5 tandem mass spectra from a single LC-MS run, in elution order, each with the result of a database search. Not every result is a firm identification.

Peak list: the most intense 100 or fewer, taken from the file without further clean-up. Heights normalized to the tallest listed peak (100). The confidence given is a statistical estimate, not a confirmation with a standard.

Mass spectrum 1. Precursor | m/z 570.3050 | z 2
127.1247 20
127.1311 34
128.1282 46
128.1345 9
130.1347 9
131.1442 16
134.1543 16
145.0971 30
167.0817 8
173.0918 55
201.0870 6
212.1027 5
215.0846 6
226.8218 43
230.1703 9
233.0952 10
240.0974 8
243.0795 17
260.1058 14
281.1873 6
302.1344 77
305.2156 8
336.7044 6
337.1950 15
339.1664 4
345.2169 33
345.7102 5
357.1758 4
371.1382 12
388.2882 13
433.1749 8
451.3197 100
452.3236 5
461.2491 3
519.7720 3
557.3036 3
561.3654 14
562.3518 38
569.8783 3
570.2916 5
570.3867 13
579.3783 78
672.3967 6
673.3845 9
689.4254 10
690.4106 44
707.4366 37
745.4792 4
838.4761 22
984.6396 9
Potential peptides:
  TAEMQQK[+304.2071] - 0.99
Bond coverage: 5 of 6 | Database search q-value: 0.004
Assignments: 127.1247 (reporter) | 127.1311 (reporter) | 128.1282 (reporter) | 128.1345 (reporter) | 130.1347 (reporter) | 131.1442 (reporter) | 134.1543 (reporter) | 145.0971 (a2) | 173.0918 (b2) | 201.0870 (AE internal) | 260.1058 (MQ internal) | 302.1344 (b3) | 305.2156 (cleaved tag) | 433.1749 (b4) | 451.3197 (y1) | 452.3236 (y1+i) | 561.3654 (y2-H2O) | 562.3518 (y2-NH3) | 579.3783 (y2) | 689.4254 (y3-H2O) | 690.4106 (y3-NH3) | 707.4366 (y3) | 838.4761 (y4)

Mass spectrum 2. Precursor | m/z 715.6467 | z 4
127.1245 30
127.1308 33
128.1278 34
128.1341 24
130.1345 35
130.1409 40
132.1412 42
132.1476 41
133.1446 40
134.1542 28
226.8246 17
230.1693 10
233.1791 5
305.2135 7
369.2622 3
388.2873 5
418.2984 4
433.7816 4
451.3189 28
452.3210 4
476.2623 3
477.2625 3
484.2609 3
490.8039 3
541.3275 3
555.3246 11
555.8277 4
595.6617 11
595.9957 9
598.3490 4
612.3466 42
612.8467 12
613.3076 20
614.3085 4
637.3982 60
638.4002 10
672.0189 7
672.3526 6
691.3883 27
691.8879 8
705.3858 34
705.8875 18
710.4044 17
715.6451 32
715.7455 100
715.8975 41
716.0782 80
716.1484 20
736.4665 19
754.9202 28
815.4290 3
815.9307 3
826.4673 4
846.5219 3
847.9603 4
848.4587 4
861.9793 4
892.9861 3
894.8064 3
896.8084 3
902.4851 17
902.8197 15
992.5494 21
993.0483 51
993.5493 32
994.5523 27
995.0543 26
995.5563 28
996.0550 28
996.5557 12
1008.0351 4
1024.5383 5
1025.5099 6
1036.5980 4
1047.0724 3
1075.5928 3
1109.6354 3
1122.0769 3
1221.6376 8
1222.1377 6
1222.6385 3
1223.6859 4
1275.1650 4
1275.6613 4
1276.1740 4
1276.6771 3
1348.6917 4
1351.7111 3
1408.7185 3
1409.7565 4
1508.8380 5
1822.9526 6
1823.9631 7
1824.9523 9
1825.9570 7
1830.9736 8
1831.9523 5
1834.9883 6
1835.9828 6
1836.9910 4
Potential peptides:
  [+304.2071]-ITVLDNDGNRK[+304.2071]PISN[+0.9840]GAFYR - 0.65
  other - 0.35
Assignments: 127.1245 (reporter) | 127.1308 (reporter) | 128.1278 (reporter) | 128.1341 (reporter) | 130.1345 (reporter) | 130.1409 (reporter) | 132.1412 (reporter) | 132.1476 (reporter) | 133.1446 (reporter) | 134.1542 (reporter) | 305.2135 (cleaved tag) | 418.2984 (b1) | 595.6617 (y13^3) | 595.9957 (y13^3+i) | 613.3076 (y5) | 614.3085 (y5+i) | 672.0189 (y15^3) | 672.3526 (y15^3+i) | 715.6451 (prec^4) | 715.8975 (prec^4+i) | 716.1484 (prec^4+2i) | 846.5219 (b5) | 892.9861 (y13^2) | 1025.5099 (y9) | 1075.5928 (b7) | 1221.6376 (y19^2) | 1222.1377 (y19^2+i) | 1222.6385 (y19^2+2i)

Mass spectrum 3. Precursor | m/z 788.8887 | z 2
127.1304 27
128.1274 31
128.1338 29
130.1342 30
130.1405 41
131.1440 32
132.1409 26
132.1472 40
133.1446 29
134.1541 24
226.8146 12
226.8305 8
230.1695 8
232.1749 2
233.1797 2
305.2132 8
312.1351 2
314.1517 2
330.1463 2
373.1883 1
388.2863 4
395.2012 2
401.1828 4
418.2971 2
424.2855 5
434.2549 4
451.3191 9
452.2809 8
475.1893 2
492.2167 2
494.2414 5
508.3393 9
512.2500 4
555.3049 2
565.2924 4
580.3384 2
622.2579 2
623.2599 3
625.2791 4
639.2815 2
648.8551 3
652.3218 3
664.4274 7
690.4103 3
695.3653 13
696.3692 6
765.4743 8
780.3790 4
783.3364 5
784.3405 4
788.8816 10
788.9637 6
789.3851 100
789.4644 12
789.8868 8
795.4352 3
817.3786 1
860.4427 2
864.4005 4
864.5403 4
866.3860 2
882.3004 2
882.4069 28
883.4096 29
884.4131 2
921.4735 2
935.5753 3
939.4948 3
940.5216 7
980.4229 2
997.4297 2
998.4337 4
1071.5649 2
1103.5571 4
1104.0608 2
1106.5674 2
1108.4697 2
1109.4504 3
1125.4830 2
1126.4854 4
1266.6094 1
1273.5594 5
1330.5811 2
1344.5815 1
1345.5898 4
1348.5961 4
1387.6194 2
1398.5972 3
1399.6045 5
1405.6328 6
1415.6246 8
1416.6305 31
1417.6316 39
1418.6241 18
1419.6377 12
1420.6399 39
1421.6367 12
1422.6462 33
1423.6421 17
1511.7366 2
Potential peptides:
  [+304.2071]-FQDVGSFD[-18.0106]YGR - 0.90
Bond coverage: 7 of 10 | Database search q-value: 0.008
Assignments: 127.1304 (reporter) | 128.1274 (reporter) | 128.1338 (reporter) | 130.1342 (reporter) | 130.1405 (reporter) | 131.1440 (reporter) | 132.1409 (reporter) | 132.1472 (reporter) | 133.1446 (reporter) | 134.1541 (reporter) | 305.2132 (cleaved tag) | 395.2012 (y3) | 424.2855 (a1) | 452.2809 (b1) | 475.1893 (y4-NH3) | 492.2167 (y4) | 580.3384 (b2) | 622.2579 (y5-NH3) | 639.2815 (y5) | 695.3653 (b3) | 696.3692 (b3+i) | 780.3790 (prec-NH3^2) | 783.3364 (y7) | 784.3405 (y7+i) | 788.8816 (prec^2) | 864.4005 (y8-H2O) | 882.4069 (y8) | 883.4096 (y8+i) | 884.4131 (y8+2i) | 997.4297 (y9) | 1108.4697 (y10-NH3) | 1125.4830 (y10)

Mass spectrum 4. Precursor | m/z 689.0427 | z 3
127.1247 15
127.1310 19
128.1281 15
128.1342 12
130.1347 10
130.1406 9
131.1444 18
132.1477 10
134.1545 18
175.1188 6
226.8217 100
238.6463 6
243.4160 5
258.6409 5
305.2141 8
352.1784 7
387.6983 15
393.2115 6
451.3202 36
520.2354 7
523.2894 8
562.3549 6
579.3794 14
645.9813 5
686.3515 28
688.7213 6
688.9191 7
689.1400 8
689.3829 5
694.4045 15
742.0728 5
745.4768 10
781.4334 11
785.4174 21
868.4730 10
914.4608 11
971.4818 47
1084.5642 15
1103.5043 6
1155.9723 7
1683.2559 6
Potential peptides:
  [+304.2071]-MSYVEGLLSSN[+0.9840]QK[+304.2071] - 0.98
Bond coverage: 11 of 12 | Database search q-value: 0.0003
Assignments: 127.1247 (reporter) | 127.1310 (reporter) | 128.1281 (reporter) | 128.1342 (reporter) | 130.1347 (reporter) | 130.1406 (reporter) | 131.1444 (reporter) | 132.1477 (reporter) | 134.1545 (reporter) | 305.2141 (cleaved tag) | 451.3202 (y1) | 523.2894 (b2) | 562.3549 (y2-NH3) | 579.3794 (y2) | 686.3515 (b3) | 694.4045 (y3) | 781.4334 (y4) | 785.4174 (b4) | 868.4730 (y5) | 914.4608 (b5) | 971.4818 (b6) | 1084.5642 (b7)

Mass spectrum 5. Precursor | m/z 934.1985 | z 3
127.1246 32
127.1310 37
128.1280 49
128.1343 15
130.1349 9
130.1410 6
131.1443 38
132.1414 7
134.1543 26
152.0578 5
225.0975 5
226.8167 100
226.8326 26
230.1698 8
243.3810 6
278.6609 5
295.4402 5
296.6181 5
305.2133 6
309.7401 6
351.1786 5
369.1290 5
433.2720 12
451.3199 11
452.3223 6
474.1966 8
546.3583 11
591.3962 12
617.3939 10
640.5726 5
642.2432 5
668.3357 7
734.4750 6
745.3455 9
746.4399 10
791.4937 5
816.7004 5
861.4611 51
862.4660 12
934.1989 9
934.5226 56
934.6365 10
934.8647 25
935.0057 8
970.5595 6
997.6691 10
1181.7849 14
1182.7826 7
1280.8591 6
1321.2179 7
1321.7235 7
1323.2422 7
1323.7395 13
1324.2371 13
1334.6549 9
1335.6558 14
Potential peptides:
  [+304.2071]-QLAEDPFNN[+0.9840]WVALNK[+304.2071]K[+304.2071] - 0.55
  [+304.2071]-QLAEDPFN[+0.9840]NWVALNK[+304.2071]K[+304.2071] - 0.40
Same sequence; the site is what is uncertain.
Assignments (top candidate): 127.1246 (reporter) | 127.1310 (reporter) | 128.1280 (reporter) | 128.1343 (reporter) | 130.1349 (reporter) | 130.1410 (reporter) | 131.1443 (reporter) | 132.1414 (reporter) | 134.1543 (reporter) | 305.2133 (cleaved tag) | 433.2720 (b1) | 451.3199 (y1) | 452.3223 (y1+i) | 474.1966 (DPFN internal) | 546.3583 (b2) | 591.3962 (y5^2) | 617.3939 (b3) | 746.4399 (b4) | 791.4937 (y8^2) | 861.4611 (b5) | 862.4660 (b5+i) | 934.1989 (prec^3) | 970.5595 (y11^2) | 997.6691 (y3) | 1181.7849 (y5) | 1182.7826 (y5+i) | 1280.8591 (y6) | 1334.6549 (b9) | 1335.6558 (b9+i)

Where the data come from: Enzyme used for proteolysis: trypsin. Spectrometer: Orbitrap Fusion Lumos.